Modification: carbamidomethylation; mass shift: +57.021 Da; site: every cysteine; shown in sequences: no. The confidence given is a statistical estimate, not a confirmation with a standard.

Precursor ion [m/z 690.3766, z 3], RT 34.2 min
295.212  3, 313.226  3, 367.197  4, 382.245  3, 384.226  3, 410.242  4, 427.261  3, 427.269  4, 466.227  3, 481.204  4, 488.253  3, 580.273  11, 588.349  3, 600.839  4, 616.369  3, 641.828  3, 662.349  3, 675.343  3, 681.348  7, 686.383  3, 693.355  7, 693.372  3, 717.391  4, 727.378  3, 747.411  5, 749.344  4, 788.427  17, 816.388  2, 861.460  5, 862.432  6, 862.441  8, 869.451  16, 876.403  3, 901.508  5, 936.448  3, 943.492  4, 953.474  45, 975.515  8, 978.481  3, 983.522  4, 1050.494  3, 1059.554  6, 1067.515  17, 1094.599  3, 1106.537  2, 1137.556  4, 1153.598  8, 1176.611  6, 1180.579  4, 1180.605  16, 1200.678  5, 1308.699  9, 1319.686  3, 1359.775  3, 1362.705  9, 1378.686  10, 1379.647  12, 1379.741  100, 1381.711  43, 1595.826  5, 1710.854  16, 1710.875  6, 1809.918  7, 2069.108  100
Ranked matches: {"ATIRPESNPKLDMAADVIK": 0.90}
Elemental formula: C89H153N25O29S; Mass error: +4.5 ppm; Matched intensity: 29%; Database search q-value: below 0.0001; Order not fixed by the main ion series: A1-N8, P9-K10, I18-K19
Explained peaks: {"488.253": "internal-KLDM", "600.839": "y11(2+)", "616.369": "y6", "727.378": "b13(2+)", "747.411": "y7", "862.432": "y8", "869.451": "b8", "975.515": "y9", "1094.599": "b10", "1200.678": "y11", "1595.826": "b15", "1710.854": "b16", "1809.918": "b17", "2069.108": "precursor"}
Likely also present: AKLNPYLNFDGK, 2+, precursor 690.38. Ions: b3 313.226, b4 427.269, y5 580.273, y6 693.355, y8 953.474, y9 1067.515, b10 1176.611, y10 1180.605, y11 1308.699

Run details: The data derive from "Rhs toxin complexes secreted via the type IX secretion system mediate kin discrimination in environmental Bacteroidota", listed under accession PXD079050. In terms of species, the sample is from Chryseobacterium nematophagum. Sample conditions: material: culture supernatant (secreted proteins); time: overnight culture; extract: TCA precipitation. Proteolysis was carried out with trypsin. The data come from timsTOF HT.